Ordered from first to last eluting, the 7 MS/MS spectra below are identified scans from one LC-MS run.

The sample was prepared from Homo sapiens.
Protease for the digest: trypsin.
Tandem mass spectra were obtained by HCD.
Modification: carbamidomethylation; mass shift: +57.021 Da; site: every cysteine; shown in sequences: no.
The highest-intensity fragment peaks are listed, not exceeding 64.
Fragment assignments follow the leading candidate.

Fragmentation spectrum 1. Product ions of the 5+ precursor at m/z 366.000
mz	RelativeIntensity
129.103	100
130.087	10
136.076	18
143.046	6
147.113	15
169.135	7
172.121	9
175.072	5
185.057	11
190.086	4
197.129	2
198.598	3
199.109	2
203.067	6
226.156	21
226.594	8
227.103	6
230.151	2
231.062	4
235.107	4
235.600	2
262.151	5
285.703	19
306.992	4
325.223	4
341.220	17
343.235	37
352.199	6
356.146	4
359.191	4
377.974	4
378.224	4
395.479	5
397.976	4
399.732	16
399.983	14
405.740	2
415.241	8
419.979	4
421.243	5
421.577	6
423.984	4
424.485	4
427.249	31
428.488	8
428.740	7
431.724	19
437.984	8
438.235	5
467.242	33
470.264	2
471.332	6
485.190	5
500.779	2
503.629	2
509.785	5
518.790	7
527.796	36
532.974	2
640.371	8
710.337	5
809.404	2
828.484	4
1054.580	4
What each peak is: 147.113 = y(1) +K, 343.235 = y(3) +PV, 172.121 = y(3)²⁺, 471.332 = y(4) +K, 285.703 = y(5)²⁺ +V, 828.484 = y(7) +EE, 1054.580 = y(9) +PE, 527.796 = y(9)²⁺, 352.199 = y(9)³⁺, 640.371 = y(11)²⁺ +PK, 427.249 = y(11)³⁺, 503.629 = y(13)³⁺ +TK, 231.062 = b(2) +DD, 129.103 = y(1)-H2O, 130.087 = y(1)-NH3, 325.223 = y(3)-H2O, 341.220 = y(6)-H2O²⁺, 405.740 = y(7)-H2O²⁺, 470.264 = y(8)-H2O²⁺, 518.790 = y(9)-H2O²⁺, 203.067 = a(2), 356.146 = internal-PEE, 485.190 = internal-PEEE, 710.337 = internal-PKPEEE
ID: DDSTKPKPEEEVKPVK (confidence 0.99)
Order not fixed by the main ion series: T4-K5, P6-K7, P8-E9, P14-V15

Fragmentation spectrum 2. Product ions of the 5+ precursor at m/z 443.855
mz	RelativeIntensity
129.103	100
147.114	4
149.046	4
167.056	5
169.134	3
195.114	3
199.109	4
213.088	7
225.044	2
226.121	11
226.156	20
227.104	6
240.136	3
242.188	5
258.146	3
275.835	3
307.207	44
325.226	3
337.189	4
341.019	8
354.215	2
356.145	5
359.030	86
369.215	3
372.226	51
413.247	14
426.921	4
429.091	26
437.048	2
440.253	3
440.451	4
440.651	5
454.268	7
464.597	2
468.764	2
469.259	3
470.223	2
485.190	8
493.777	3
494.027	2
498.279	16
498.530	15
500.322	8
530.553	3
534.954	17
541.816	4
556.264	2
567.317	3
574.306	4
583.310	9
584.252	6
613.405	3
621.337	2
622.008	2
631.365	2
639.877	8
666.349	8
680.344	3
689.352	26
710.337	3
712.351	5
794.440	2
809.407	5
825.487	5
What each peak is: 147.114 = y(1) +K, 372.226 = y(3) +PQ, 500.322 = y(4) +K, 613.405 = y(5) +I, 307.207 = y(5)²⁺, 825.487 = y(7) +PD, 413.247 = y(7)²⁺, 275.835 = y(7)³⁺, 541.816 = y(9)²⁺ +KE, 639.877 = y(11)²⁺ +PV, 426.921 = y(11)³⁺, 226.156 = b(2) +PK, 710.337 = b(6), 809.407 = b(7) +V, 469.259 = b(8)²⁺ +K, 567.317 = b(10)²⁺ +PV, 631.365 = b(11)²⁺ +K, 534.954 = b(14)³⁺ +EPD, 129.103 = y(1)-H2O, 258.146 = y(2)-NH3, 354.215 = y(3)-H2O, 468.764 = y(8)-H2O²⁺, 440.253 = parent-H2O⁵⁺, 440.451 = parent-NH3⁵⁺, 325.226 = internal-VKP, 356.145 = internal-PEE, 454.268 = internal-EVKP, 485.190 = internal-PEEE, 666.349 = internal-PVKEPD, 712.351 = internal-PEEEVK, 440.651 = parent-NH3⁵⁺ isotope
ID: PKPEEEVKPVKEPDIKPQK (confidence 0.99)
Order not fixed by the main ion series: P1-K2, P3-E6, P9-V10, P13-D14, P17-Q18

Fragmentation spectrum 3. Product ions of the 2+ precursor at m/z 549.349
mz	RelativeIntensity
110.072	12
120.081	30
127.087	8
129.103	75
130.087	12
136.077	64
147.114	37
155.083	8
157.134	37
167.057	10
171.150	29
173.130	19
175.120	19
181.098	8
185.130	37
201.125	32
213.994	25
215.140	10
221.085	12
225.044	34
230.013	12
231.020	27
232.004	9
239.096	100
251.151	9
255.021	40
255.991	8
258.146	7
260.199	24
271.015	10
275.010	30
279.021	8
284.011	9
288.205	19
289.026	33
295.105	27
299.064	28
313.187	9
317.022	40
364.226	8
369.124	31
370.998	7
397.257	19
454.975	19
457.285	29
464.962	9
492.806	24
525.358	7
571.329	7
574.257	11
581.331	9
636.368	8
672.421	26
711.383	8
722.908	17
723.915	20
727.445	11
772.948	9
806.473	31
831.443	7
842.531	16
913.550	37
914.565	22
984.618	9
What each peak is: 147.114 = y(1) +K, 260.199 = y(2) +L, 397.257 = y(3) +H, 525.358 = y(4) +K, 672.421 = y(5) +F, 842.531 = y(7) +GI, 913.550 = y(8) +A, 457.285 = y(8)²⁺, 984.618 = y(9) +A, 492.806 = y(9)²⁺, 185.130 = b(2) +IA, 313.187 = b(4) +AG, 129.103 = y(1)-H2O, 130.087 = y(1)-NH3, 157.134 = a(2), 110.072 = H immonium, 120.081 = F immonium
ID: IAAGIFKHLK (confidence 0.99)
Order not fixed by the main ion series: none

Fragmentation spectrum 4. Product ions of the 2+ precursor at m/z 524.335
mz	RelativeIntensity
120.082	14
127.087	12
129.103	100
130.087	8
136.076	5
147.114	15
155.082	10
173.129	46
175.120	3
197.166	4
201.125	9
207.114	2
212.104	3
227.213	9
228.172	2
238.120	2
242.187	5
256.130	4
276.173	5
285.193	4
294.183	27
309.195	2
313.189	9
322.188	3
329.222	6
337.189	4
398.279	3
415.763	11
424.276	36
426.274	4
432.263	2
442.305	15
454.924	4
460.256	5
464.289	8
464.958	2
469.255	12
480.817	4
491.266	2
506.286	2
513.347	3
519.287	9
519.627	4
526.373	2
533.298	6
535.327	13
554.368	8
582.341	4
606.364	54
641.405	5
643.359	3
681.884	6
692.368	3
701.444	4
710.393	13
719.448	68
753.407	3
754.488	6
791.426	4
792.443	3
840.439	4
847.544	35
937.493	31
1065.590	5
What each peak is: 147.114 = y(1) +K, 294.183 = y(2) +F, 464.289 = y(4) +GI, 535.327 = y(5) +A, 606.364 = y(6) +A, 719.448 = y(7) +I, 847.544 = y(8) +K, 424.276 = y(8)²⁺, 480.817 = y(9)²⁺ +L, 201.125 = b(2) +SL, 329.222 = b(3) +K, 442.305 = b(4) +I, 513.347 = b(5) +A, 641.405 = b(7) +AG, 754.488 = b(8) +I, 129.103 = y(1)-H2O, 130.087 = y(1)-NH3, 276.173 = y(2)-H2O, 415.763 = y(8)-NH3²⁺, 173.129 = a(2), 242.187 = internal-LK, 313.189 = internal-IAAG, 120.082 = F immonium
ID: SLKIAAGIFK (confidence 0.99)
Order not fixed by the main ion series: none

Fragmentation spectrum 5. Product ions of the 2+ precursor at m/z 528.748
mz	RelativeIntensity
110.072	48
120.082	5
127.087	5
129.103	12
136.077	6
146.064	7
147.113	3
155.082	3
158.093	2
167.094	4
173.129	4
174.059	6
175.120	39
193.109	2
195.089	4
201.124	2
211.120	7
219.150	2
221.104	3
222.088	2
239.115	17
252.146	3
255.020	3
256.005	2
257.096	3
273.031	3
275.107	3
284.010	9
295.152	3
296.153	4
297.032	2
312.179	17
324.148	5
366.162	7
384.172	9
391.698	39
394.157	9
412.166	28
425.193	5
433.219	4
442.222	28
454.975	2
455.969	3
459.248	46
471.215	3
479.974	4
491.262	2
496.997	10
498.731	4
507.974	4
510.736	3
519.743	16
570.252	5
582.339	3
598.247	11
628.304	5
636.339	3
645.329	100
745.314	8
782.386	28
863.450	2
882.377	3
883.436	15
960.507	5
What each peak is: 175.120 = y(1) +R, 312.179 = y(2) +H, 459.248 = y(3) +F, 645.329 = y(4) +W, 782.386 = y(5) +H, 391.698 = y(5)²⁺, 883.436 = y(6) +T, 442.222 = y(6)²⁺, 174.059 = b(1) +(ac)-M, 275.107 = b(2) +T, 412.166 = b(3) +H, 598.247 = b(4) +W, 745.314 = b(5) +F, 882.377 = b(6) +H, 158.093 = y(1)-NH3, 295.152 = y(2)-NH3, 628.304 = y(4)-NH3, 433.219 = y(6)-H2O²⁺, 257.096 = b(2)-H2O, 394.157 = b(3)-H2O, 146.064 = a(1), 384.172 = a(3), 570.252 = a(4), 519.743 = parent-H2O²⁺, 211.120 = internal-TH-CO, 221.104 = internal-TH-H2O, 239.115 = internal-TH, 296.153 = internal-HW-CO, 324.148 = internal-HW, 425.193 = internal-THW, 471.215 = internal-HWF, 110.072 = H immonium, 120.082 = F immonium
ID: (ac)-MTHWFHR (confidence 0.99)
Order not fixed by the main ion series: none

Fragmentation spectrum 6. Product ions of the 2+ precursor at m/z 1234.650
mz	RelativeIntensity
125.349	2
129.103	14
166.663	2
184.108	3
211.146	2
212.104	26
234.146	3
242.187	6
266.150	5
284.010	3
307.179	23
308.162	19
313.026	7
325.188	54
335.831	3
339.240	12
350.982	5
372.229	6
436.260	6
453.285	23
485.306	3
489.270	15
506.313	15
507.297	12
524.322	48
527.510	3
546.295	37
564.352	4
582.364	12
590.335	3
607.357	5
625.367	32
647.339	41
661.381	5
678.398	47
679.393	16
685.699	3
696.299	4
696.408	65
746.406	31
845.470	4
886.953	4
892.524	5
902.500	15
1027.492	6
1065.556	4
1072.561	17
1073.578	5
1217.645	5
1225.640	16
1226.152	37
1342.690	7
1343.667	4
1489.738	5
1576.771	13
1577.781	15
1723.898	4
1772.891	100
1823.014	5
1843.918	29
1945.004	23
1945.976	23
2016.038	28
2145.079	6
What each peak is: 234.146 = y(2) +SK, 489.270 = y(5) +PSA, 546.295 = y(6) +G, 647.339 = y(7) +T, 746.406 = y(8) +V, 845.470 = y(9) +V, 902.500 = y(10) +G, 1065.556 = y(11) +Y, 1489.738 = y(14) +FNY, 1576.771 = y(15) +S, 1772.891 = y(17) +PV, 886.953 = y(17)²⁺, 1843.918 = y(18) +A, 2016.038 = y(20) +AT, 1072.561 = y(21)²⁺ +K, 212.104 = b(2) +NP, 325.188 = b(3) +L, 453.285 = b(4) +K, 524.322 = b(5) +A, 625.367 = b(6) +T, 696.408 = b(7) +A, 892.524 = b(9) +PV, 129.103 = y(1)-H2O, 307.179 = b(3)-H2O, 308.162 = b(3)-NH3, 436.260 = b(4)-NH3, 506.313 = b(5)-H2O, 507.297 = b(5)-NH3, 607.357 = b(6)-H2O, 678.398 = b(7)-H2O, 184.108 = a(2), 1225.640 = parent-H2O²⁺, 1226.152 = parent-NH3²⁺, 211.146 = internal-PL, 242.187 = internal-LK, 339.240 = internal-PLK, 372.229 = internal-KATA, 582.364 = internal-PLKATA, 1577.781 = y(15) isotope
ID: NPLKATAPVSFNYYGVVTGPSASK (confidence 0.99)
Order not fixed by the main ion series: N1-P2, P8-V9, F11-Y13, P20-A22, S23-K24

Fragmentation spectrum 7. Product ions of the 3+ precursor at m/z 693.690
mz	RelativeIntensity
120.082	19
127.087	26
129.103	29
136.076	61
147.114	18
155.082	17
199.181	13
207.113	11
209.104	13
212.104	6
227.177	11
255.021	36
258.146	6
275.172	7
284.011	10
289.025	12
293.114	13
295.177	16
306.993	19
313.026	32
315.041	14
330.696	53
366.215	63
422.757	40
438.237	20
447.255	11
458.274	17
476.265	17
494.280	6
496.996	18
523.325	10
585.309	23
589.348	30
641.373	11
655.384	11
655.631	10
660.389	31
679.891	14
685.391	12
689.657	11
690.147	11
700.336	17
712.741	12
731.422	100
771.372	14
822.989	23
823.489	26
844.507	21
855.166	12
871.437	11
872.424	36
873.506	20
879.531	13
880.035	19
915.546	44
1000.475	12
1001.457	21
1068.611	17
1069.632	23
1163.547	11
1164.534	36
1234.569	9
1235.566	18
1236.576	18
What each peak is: 147.114 = y(1) +K, 275.172 = y(2) +Q, 438.237 = y(3) +Y, 585.309 = y(4) +F, 700.336 = y(5) +N(deam), 771.372 = y(6) +A, 872.424 = y(7) +T, 1001.457 = y(8) +E, 1164.534 = y(9) +Y, 1235.566 = y(10) +A, 209.104 = b(2) +HA, 476.265 = b(5) +PGL, 589.348 = b(6) +I, 295.177 = b(6)²⁺, 660.389 = b(7) +A, 330.696 = b(7)²⁺, 731.422 = b(8) +A, 366.215 = b(8)²⁺, 844.507 = b(9) +L, 422.757 = b(9)²⁺, 915.546 = b(10) +A, 458.274 = b(10)²⁺, 129.103 = y(1)-H2O, 258.146 = y(2)-NH3, 127.087 = internal-PG-CO, 155.082 = internal-PG, 199.181 = internal-LI-CO, 227.177 = internal-LI, 293.114 = internal-YE, 523.325 = internal-PGLIAA, 120.082 = F immonium, 136.076 = Y immonium, 1236.576 = y(10) isotope
ID: HAPGLIAALAYETAN(deam)FYQK (confidence 0.99)
Order not fixed by the main ion series: H1-A2, P3-L5